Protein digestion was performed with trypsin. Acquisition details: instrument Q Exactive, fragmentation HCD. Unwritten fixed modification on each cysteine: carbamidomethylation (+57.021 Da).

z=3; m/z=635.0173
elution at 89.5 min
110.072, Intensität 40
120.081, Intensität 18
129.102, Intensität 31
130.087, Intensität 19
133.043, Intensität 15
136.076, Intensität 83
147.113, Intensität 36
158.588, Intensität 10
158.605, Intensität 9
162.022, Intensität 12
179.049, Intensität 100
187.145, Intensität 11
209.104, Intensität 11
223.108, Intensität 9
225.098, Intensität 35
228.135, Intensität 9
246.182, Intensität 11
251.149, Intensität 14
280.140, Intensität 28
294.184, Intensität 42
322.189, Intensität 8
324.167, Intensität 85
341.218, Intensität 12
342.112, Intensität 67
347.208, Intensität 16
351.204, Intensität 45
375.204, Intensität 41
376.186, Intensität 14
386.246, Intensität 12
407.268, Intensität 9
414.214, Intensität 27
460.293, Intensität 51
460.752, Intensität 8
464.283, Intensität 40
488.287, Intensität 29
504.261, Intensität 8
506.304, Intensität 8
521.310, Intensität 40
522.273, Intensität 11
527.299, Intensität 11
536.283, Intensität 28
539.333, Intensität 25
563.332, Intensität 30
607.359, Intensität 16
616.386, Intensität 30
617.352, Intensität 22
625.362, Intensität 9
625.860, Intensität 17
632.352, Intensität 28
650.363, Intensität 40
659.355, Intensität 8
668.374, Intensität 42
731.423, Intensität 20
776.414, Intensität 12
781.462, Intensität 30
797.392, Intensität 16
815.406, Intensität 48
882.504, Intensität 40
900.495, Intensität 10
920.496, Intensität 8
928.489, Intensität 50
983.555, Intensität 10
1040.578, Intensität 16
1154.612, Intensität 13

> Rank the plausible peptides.
- AAHAIVSVNGTTIEGHVVK (0.99)

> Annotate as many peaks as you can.
imm(H) at 110.072; y1-H2O at 129.102; y1-NH3 at 130.087; y1 at 147.113; y2 at 246.182; b3 at 280.140; internal-HAI at 322.189; b10²⁺ at 460.752; y5 at 539.333; b6 at 563.332; b7-H2O at 632.352; b7 at 650.363; y6 at 668.374; b8-H2O at 731.423; y7 at 781.462; y8 at 882.504; b10 at 920.496; y9 at 983.555; y10 at 1040.578; y11 at 1154.612

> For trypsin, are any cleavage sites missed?
No missed sites.